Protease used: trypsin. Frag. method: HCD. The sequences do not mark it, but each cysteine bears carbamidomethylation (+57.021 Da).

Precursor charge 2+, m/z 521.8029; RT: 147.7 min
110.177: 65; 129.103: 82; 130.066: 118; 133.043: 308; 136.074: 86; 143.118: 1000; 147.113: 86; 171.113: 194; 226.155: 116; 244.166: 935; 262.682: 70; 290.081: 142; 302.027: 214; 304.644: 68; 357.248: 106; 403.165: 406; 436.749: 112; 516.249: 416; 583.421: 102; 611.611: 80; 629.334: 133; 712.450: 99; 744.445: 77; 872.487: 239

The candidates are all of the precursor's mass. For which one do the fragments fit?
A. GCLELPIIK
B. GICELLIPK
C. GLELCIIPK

B (GICELLIPK). Per candidate, the matched b and y ions number 3 for A, 8 for B and 6 for C.

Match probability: 0.99
Fragment annotation: 129.103 y1-H2O; 133.043 immonium C(cam); 143.118 a2; 147.113 y1; 171.113 b2; 226.155 y2-H2O; 244.166 y2; 290.081 CE internal; 357.248 y3; 403.165 ICE internal; 436.749 y7++; 516.249 ICEL internal; 583.421 y5; 712.450 y6; 872.487 y7